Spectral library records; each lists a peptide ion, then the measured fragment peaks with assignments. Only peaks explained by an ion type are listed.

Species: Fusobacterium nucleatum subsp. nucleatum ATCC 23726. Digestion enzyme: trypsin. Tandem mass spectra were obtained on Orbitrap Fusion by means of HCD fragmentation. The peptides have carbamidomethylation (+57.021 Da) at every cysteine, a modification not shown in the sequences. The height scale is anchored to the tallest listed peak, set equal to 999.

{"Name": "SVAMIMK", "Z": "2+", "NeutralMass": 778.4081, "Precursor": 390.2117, "MZ": [86.097,101.107,104.053,129.102,130.086,147.113,159.113,187.108,240.135,258.145,260.143,278.154,302.154,316.169,522.278,593.316], "I": [329,36,54,280,155,408,999,100,13,42,34,249,12,93,19,48], "label": ["L/I immonium","K immonium","M immonium","y1-H2O+","y1-NH3+","y1+","a2+","b2+","b3-H2O+","b3+","y2-H2O+","y2+","int. VAM","int. AMI","y4+","y5+"]}
Confidence: 0.90

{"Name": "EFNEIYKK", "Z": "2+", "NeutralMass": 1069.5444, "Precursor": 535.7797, "MZ": [102.055,120.081,129.102,130.086,136.076,147.113,249.124,257.197,259.109,275.208,339.166,357.177,373.151,374.135,391.161,438.272,502.194,551.356,662.387,680.398,777.416,794.441], "I": [219,468,999,495,342,818,612,92,154,267,125,196,247,66,86,374,142,167,67,85,58,200], "label": ["a1+","F immonium","y1-H2O+","y1-NH3+","Y immonium","y1+","a2+","y2-H2O+","b2-H2O+","y2+","int. NEI-H2O","int. NEI","b3-H2O+","b3-NH3+","b3+","y3+","b4-H2O+","y4+","y5-H2O+","y5+","y6-NH3+","y6+"]}
Confidence: 0.99